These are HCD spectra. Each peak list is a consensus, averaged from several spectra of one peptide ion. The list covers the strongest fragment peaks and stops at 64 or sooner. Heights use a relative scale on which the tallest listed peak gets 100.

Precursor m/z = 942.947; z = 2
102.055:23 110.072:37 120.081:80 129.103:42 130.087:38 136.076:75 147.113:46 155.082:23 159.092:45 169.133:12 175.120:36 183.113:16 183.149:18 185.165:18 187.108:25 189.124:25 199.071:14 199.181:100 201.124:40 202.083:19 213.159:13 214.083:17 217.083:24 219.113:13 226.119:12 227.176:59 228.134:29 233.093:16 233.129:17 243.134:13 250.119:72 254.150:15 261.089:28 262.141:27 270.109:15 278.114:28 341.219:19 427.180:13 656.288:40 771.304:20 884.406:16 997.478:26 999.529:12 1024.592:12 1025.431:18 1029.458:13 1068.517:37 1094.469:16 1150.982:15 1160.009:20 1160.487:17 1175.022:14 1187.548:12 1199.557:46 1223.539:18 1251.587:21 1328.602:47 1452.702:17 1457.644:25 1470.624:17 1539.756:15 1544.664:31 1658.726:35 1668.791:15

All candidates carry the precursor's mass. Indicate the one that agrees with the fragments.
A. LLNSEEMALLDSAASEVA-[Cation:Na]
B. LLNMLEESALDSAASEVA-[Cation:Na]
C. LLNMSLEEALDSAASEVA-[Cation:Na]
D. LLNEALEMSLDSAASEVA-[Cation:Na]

LLNSEEMALLDSAASEVA-[Cation:Na], listed as A. Matched b and y ion counts: 12 for A, 8 for B, 8 for C and 8 for D.

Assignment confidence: 0.99
Marked peaks: 427.180 = y4, 656.288 = y7, 884.406 = y9, 997.478 = y10, 1068.517 = y11, 1199.557 = y12, 1328.602 = y13, 1457.644 = y14, 1544.664 = y15, 1658.726 = y16, 227.176 = b2, 341.219 = b3, 199.181 = a2, 102.055 = immonium E